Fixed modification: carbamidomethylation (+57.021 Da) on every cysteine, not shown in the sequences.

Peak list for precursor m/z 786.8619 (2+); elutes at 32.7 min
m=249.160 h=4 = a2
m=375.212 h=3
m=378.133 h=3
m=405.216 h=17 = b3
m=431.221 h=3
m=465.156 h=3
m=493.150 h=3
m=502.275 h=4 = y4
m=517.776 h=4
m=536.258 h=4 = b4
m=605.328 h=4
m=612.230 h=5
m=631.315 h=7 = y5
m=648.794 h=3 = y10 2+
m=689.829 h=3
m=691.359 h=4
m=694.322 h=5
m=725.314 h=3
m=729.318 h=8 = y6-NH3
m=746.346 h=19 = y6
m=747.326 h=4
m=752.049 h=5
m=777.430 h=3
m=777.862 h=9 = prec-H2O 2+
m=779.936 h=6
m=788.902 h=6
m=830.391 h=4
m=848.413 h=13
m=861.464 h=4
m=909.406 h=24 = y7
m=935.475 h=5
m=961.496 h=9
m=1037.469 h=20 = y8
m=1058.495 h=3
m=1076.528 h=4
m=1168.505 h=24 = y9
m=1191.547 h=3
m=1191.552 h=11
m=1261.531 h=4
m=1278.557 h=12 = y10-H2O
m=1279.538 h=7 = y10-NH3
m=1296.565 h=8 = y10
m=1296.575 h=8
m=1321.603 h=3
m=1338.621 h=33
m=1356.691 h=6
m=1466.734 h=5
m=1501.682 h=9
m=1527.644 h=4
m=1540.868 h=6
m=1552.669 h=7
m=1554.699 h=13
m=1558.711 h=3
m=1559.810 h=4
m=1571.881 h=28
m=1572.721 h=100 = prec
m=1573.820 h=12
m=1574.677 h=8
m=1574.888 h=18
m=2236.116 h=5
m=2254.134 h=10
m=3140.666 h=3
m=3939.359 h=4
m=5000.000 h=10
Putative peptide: LYQMQYDEQQAR
Chance of being right: 99%
Next best: none in contention
Modifications: none
Precursor error: +3.4 ppm
Explained intensity: 46%
Bond coverage: 7 of 11

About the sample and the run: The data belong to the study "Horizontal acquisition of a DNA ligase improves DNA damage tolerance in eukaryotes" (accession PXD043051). The sample derives from Adineta vaga. The sample: material: whole animal soluble protein extract. Proteins were proteolysed with trypsin. Analysis was carried out on timsTOF Pro.